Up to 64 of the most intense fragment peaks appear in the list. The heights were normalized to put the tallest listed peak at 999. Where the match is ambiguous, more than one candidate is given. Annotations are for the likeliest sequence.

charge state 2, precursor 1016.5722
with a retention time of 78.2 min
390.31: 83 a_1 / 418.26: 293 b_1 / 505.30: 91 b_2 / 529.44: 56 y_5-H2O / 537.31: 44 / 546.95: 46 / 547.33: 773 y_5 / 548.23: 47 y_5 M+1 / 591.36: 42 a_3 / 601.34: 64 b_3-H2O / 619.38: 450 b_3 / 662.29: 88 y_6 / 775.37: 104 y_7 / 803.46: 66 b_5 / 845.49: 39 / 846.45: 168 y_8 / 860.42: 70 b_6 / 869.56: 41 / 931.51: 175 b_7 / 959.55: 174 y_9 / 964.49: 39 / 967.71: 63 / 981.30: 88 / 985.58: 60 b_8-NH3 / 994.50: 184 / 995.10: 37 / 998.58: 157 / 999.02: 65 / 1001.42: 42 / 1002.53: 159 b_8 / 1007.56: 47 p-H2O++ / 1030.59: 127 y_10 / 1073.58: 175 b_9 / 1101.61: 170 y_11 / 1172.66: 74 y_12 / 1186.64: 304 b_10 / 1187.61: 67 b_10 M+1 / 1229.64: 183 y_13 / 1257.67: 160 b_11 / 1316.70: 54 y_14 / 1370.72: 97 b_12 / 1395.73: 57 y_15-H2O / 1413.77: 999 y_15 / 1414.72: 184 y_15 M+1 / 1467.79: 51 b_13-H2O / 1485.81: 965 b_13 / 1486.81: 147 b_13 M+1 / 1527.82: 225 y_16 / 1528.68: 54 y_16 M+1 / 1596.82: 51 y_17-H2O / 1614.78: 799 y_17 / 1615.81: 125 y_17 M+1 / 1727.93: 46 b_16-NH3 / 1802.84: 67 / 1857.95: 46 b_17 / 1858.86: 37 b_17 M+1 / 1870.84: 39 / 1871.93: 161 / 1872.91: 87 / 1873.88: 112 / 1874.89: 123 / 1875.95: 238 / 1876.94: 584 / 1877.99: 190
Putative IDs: {"(+304.21)-ISNPSGAAALALDGTTIR": 0.99}
PTMs: a TMTpro tag on the N-terminus | Calculated monoisotopic mass: 2031.1285 Da | Bonds covered: 14 of 17 | Protein match: Putative secreted protein (KY5_2480, A0A291Q7H2) | Position in protein: 182-199 | Order not shown by the fragments: G14-I17

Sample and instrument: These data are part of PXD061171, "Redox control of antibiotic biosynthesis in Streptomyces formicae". The biological material was derived from Streptomyces formicae. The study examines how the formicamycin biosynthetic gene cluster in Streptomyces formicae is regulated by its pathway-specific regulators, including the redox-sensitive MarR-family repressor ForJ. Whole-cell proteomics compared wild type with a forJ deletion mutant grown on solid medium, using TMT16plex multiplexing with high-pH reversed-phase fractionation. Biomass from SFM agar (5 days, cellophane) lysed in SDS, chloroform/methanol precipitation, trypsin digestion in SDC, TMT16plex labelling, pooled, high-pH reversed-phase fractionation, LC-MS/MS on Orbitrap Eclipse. Recorded for this sample: material: whole-cell biomass; medium: SFM agar; time: 5 days growth. The enzyme used for digestion was trypsin. Instrument: Orbitrap Eclipse; fragmentation: CID. MS2 resolution: low (0.5 m/z tolerance).